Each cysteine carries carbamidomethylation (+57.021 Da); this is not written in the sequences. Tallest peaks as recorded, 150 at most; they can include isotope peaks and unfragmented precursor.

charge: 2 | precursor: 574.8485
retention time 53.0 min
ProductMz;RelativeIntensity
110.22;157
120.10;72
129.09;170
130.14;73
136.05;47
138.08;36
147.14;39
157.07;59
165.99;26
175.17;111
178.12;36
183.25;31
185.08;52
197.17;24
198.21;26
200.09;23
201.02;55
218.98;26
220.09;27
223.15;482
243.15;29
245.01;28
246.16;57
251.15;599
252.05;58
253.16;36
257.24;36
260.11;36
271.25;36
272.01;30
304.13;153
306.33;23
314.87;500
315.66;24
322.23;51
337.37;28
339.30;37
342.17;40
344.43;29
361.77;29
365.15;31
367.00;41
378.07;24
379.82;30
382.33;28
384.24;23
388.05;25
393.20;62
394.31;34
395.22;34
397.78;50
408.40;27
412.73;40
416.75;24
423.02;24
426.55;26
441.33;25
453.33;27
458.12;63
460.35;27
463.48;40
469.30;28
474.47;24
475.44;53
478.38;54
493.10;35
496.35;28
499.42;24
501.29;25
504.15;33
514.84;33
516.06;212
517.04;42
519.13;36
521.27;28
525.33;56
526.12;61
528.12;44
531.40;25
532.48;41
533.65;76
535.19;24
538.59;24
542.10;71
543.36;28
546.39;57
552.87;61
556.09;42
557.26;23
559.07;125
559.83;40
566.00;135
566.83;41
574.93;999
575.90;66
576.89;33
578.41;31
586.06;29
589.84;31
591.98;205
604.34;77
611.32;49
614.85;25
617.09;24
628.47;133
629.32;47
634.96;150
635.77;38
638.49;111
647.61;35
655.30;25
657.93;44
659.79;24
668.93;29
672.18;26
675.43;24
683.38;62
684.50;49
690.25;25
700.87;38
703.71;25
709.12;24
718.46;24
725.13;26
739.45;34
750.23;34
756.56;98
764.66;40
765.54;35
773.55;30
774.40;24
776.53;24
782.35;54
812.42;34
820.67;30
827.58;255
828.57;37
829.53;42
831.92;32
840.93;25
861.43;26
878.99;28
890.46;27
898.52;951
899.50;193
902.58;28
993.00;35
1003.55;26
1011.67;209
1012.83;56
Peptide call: HLAAQGLGLIR
Match confidence: high, 99%
Other contenders: none
Modified residues: none | Elemental formula: C51H89N17O13 | Precursor error: -0.1 ppm | Backbone bonds with an ion: 7 of 10 | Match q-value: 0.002 | Source protein: Phosphoglucosamine mutase (glmM, A0A147J971) | Position in protein: 294-304 | Precursor neutral mass: 1147.682 Da | Residues the ladder does not order: L7-I10
Ions assigned:
| m/z | ion |
|---|---|
| 898.52 | y9 |
| 251.15 | b2 |
| 314.87 | y6++ |
| 223.15 | a2 |
| 827.58 | y8 |
| 1011.67 | y10 |
| 899.50 | y9 M+1 |
| 304.13 | b3-H2O |
| 566.00 | parent-H2O++ |
| 628.47 | y6 |
| 175.17 | y1 |
| 756.56 | y7 |
| 393.20 | b4 |
| 1012.83 | y10 M+1 |
| 322.23 | b3 |
| 629.32 | y6 M+1 |
| 828.57 | y8 M+1 |
| 578.41 | b6 |
| 521.27 | b5 |

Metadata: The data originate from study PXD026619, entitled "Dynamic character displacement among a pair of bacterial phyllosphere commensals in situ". Organisms in this study: Rhizobium sp. Leaf68 and Sphingomonas sp. Leaf257. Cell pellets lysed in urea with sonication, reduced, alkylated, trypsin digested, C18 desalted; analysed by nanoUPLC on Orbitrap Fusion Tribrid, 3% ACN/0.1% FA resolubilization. The sample was digested using trypsin. Fragmentation was carried out by HCD, with Orbitrap Fusion as the instrument. Fragment masses are of low resolution, good to about 0.5 m/z.